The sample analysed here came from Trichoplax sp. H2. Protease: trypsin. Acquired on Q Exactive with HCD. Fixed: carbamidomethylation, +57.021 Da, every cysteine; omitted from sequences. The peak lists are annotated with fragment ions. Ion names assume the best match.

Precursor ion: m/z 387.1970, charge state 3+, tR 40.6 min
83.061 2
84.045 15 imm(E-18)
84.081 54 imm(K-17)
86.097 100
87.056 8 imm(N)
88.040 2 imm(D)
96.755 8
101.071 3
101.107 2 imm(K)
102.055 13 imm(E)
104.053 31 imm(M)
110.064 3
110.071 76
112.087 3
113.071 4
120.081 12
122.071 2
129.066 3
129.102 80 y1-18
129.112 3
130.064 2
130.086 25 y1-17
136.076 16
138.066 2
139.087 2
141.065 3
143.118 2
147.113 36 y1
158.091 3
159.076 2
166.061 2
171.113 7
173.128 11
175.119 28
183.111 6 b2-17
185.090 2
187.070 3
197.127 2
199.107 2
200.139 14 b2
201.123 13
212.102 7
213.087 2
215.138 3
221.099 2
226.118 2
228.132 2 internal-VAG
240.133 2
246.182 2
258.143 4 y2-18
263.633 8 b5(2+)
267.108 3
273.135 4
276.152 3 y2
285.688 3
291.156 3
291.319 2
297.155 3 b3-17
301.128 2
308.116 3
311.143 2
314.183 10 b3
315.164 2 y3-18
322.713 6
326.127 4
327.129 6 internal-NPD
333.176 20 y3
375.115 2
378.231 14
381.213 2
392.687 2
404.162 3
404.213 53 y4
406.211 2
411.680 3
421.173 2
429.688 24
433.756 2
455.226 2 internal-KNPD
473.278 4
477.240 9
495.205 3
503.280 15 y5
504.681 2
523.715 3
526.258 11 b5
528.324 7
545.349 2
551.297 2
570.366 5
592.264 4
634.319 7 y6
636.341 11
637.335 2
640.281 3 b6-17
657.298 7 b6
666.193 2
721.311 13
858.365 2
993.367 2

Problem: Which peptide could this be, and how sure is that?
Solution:
1) AKNPDMVAGEK: 99%
Apparently also in the isolation window: LGMHEDSTNR/3 at m/z 387.18, with 171.113 is b2; 175.119 is y1; 477.240 is y4; 592.264 is y5; 721.311 is y6; 858.365 is y7